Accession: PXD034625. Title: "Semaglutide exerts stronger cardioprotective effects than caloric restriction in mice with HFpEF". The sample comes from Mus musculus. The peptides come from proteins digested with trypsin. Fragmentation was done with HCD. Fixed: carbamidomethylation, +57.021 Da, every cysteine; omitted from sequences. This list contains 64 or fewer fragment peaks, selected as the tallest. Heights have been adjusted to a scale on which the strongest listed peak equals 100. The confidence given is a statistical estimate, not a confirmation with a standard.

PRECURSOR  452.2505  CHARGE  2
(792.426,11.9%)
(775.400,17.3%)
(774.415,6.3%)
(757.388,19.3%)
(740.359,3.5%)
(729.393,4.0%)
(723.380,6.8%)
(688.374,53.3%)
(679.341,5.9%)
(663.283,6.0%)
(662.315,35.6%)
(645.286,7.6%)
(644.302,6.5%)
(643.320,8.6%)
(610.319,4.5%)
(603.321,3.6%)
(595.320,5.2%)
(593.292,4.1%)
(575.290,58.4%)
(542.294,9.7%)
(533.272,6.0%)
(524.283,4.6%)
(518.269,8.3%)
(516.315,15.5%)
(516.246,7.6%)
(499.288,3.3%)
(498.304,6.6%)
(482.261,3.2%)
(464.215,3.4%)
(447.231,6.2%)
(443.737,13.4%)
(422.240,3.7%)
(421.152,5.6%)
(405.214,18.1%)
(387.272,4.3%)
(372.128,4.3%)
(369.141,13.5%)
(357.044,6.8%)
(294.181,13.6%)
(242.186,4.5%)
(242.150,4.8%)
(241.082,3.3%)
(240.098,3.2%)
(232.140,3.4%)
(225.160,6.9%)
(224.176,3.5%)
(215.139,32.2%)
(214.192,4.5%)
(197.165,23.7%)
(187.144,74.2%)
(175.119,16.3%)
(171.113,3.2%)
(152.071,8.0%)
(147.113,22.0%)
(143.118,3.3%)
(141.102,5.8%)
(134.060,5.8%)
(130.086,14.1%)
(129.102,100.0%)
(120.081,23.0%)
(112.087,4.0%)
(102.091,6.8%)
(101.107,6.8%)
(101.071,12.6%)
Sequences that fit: no reliable match
Precursor neutral mass: 902.486 Da